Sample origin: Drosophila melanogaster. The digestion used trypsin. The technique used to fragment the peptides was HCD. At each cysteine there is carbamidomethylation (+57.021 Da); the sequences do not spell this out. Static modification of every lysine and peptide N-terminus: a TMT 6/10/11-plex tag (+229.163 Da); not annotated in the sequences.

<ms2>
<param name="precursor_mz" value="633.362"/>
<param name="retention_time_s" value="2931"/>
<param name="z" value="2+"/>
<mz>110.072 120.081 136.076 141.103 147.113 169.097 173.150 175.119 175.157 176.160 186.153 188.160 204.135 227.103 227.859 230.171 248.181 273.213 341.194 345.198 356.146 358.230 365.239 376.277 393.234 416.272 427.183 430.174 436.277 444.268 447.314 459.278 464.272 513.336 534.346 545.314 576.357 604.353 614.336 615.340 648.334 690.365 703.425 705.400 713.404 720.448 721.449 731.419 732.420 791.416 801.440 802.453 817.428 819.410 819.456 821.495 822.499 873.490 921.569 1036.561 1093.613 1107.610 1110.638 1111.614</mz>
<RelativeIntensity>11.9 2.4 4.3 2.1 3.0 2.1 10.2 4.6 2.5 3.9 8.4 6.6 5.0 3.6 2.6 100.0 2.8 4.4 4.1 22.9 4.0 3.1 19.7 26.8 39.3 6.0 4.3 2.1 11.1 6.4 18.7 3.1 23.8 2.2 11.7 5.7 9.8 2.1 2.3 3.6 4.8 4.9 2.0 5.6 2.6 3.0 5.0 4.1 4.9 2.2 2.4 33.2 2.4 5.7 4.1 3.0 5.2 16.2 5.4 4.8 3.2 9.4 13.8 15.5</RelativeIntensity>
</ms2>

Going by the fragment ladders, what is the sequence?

Taking the precursor at m/z 633.362 with its charge of 2+, we get a neutral mass of 1264.709 Da.

Series: y; read from: C-terminus; start: water plus a proton (19.018):
y1 376.277: +357.259 = K(+229.16)
y2 447.314: +71.037 = A
y3 576.357: +129.043 = E
y4 705.400: +129.043 = E
y5 802.453: +97.053 = P
y6 873.490: +71.037 = A
MH+ minus the last y ion: 392.23 = Y with the terminal +229.16

The b ladder begins at 1.007 (a proton) and is read from the N-terminus:
b1 393.234: +392.227 = Y with the terminal +229.16
b2 464.272: +71.038 = A
b4 690.365: +226.093 = a gap that may be E + P (this step gives no order)
b5 819.410: +129.045 = E
Taking water and the last b ion from MH+ leaves 428.30 = a gap that may be A + K(+229.16) (this step gives no order)

The match is YAPEEAK (calculated mass 1264.707 Da).

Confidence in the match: confident
Annotated peaks:
immonium Y	136.076
cleaved tag	230.171
int PEE	356.146
a1	365.239
y1	376.277
b1	393.234
int APEE	427.183
a2	436.277
y2	447.314
b2	464.272
y3	576.357
b4	690.365
y4	705.400
a5	791.416
y5	802.453
b5	819.410
y6	873.490